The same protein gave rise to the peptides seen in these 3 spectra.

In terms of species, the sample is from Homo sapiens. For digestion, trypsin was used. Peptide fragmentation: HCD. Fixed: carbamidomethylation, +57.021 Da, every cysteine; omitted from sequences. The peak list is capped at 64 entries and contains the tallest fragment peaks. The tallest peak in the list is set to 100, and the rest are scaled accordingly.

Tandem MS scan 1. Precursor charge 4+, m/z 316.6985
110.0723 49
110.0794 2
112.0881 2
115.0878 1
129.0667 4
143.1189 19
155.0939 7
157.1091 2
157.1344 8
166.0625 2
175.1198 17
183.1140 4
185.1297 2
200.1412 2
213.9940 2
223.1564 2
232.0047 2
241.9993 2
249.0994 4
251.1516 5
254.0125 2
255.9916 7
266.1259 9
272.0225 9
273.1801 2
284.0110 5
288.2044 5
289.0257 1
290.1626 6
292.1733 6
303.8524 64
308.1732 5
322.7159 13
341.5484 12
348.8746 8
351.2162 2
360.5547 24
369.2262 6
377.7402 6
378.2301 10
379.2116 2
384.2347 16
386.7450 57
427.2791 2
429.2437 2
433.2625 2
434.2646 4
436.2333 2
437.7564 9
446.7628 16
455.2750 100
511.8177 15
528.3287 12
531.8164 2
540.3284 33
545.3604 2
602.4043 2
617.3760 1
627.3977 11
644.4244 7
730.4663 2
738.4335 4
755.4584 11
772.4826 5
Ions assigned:
H immonium 110.0723
R-17 immonium 112.0881
int. AG 129.0667
y1-18 157.1091
a2 157.1344
y1 175.1198
b2 185.1297
int. LH-28 223.1564
int. LH 251.1516
int. HQ 266.1259
y4^2+ 273.1801
y2 288.2044
y7^3+ 303.8524
int. GLH 308.1732
y5^2+ 322.7159
y8^3+ 341.5484
y9^3+ 360.5547
y6-18^2+ 377.7402
y6-17^2+ 378.2301
int. LHQ 379.2116
y10^3+ 384.2347
y6^2+ 386.7450
y3-17 427.2791
int. GLHQ 436.2333
y7-17^2+ 446.7628
y7^2+ 455.2750
y8^2+ 511.8177
y4-17 528.3287
y9-17^2+ 531.8164
y9^2+ 540.3284
y4 545.3604
y5-17 627.3977
y5 644.4244
y6-17 755.4584
y6 772.4826
Best match: LAGLHQVTRLR - 0.99

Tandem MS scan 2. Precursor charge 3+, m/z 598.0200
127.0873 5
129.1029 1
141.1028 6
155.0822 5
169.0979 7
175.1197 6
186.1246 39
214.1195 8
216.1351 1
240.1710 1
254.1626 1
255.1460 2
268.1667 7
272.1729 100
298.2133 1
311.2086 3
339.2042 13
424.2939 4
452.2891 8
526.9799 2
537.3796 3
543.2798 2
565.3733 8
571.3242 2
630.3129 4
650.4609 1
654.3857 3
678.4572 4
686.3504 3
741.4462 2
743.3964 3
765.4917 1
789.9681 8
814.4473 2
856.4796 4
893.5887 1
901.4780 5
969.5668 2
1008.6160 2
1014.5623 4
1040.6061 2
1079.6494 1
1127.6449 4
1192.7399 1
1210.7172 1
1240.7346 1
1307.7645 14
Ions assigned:
int. PG-28 127.0873
int. PG 155.0822
y1 175.1197
a2 186.1246
b2 214.1195
int. SK 216.1351
y2-18 254.1626
y2-17 255.1460
int. PGL 268.1667
y2 272.1729
int. LAI 298.2133
int. PGLA 339.2042
int. PGLAI 452.2891
y15^3+ 526.9799
int. PGLAIL 565.3733
y5 571.3242
y6 686.3504
y14^2+ 741.4462
y15^2+ 789.9681
y7 814.4473
y8 901.4780
y9 1014.5623
y10 1127.6449
y11 1240.7346
Best match: NVPGLAILLSKDALDPR - 0.99

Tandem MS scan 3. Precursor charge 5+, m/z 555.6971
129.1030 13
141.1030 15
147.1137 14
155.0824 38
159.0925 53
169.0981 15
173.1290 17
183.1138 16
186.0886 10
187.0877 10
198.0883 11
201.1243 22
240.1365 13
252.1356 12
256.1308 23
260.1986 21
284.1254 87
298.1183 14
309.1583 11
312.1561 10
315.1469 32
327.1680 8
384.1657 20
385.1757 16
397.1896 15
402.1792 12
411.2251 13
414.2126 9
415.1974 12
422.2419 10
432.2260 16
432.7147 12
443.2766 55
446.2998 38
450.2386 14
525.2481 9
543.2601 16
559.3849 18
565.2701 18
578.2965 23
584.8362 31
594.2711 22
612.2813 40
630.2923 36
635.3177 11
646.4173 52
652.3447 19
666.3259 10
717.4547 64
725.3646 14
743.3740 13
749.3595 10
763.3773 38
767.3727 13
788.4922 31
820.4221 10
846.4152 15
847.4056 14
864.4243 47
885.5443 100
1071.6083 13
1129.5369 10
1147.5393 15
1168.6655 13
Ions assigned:
y1-18 129.1030
int. PA-28 141.1030
y1 147.1137
int. PG 155.0824
W immonium 159.0925
int. PA 169.0981
int. QG 186.0886
a2 201.1243
int. PAA 240.1365
int. PPG 252.1356
int. GPT 256.1308
y2 260.1986
int. PGE 284.1254
int. PTQ-18 309.1583
int. WQ 315.1469
int. PTQ 327.1680
int. WQS-18 384.1657
int. TPGE 385.1757
b3-18 397.1896
int. WQS 402.1792
b3 415.1974
y9^2+ 443.2766
y4 446.2998
int. PPGPT 450.2386
b4-18 525.2481
b4 543.2601
y5 559.3849
int. PPGPTQ 578.2965
y12^2+ 584.8362
b5-18 612.2813
b5 630.2923
y6 646.4173
y7 717.4547
b6-18 725.3646
b6 743.3740
y8 788.4922
y9 885.5443
y11 1071.6083
y12 1168.6655
Best match: EVWQSLPPGPTQGQTPGEPAASLSVLK - 0.99

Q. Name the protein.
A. Ribonuclease P protein subunit p25 (RPP25, Q9BUL9).

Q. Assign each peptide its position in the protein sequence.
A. LAGLHQVTRLR (88-98), EVWQSLPPGPTQGQTPGEPAASLSVLK (104-130), NVPGLAILLSKDALDPR (131-147).

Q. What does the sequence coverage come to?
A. The peptides cover 55 of the 199 residues, i.e. 28%.